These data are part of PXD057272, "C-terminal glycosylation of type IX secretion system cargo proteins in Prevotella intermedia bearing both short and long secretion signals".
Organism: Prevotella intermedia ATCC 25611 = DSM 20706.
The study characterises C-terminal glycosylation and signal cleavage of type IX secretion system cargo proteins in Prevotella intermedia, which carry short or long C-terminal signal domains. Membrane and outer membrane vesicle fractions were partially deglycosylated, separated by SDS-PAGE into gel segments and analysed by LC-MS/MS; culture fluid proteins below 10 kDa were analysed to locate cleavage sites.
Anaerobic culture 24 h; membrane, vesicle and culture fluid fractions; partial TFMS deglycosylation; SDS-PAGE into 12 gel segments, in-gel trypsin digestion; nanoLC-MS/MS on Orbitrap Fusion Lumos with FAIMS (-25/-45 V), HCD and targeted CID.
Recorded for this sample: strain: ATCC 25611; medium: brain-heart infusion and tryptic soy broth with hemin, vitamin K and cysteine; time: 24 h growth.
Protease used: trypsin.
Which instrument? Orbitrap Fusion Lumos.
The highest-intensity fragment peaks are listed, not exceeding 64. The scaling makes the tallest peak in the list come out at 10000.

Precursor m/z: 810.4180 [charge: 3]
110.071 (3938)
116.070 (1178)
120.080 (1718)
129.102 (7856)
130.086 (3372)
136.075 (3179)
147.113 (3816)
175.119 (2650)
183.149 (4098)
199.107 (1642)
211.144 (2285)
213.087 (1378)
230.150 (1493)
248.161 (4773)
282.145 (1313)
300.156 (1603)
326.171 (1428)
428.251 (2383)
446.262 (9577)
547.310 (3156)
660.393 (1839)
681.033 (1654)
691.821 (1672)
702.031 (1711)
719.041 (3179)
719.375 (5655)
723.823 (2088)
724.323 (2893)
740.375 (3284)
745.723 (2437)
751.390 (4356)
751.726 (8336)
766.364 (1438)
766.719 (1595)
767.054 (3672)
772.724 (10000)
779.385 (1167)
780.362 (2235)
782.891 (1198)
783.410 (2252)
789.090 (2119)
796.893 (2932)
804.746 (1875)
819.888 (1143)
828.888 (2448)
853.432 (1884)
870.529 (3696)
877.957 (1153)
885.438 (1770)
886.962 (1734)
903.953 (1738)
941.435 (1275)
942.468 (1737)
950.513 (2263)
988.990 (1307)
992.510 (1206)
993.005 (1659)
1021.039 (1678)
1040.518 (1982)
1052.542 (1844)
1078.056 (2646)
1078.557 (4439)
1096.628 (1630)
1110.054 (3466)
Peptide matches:
- LPDGM[+15.9949]KENERFPEPIITPTTK 0.99
Mods: oxidation on M5
Elemental formula: C107H173N27O35S
Error: +0.6 ppm
Cleavages seen: 12 of 20
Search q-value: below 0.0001
Organism: Prevotella intermedia
Neutral mass: 2428.232 Da
Interpreted peaks: y20+++ (772.72) | y4 (446.26) | y1-H2O (129.10) | y2 (248.16) | y19-CH4SO++ isotope (1078.56) | a2 (183.15) | y1 (147.11) | y8 (870.53) | y19++ (1110.05) | y1-NH3 (130.09) | y19+++ (740.38) | y5 (547.31) | y19-CH4SO++ (1078.06) | b14++ (828.89) | y4-H2O (428.25) | b2 (211.14) | y16++ (950.51) | b13++ (780.36) | parent-CH4SO+++ (789.09) | parent-NH3+++ (804.75) | y18++ (1052.54) | y6 (660.39) | b15++ (885.44) | imm F (120.08) | y18+++ (702.03) | y10 (1096.63) | TPT internal (300.16) | y2-H2O (230.15) | b3 (326.17) | TPT-H2O internal (282.15) | y2-NH3++ (116.07) | y15-NH3++ (877.96) | b14-H2O++ (819.89)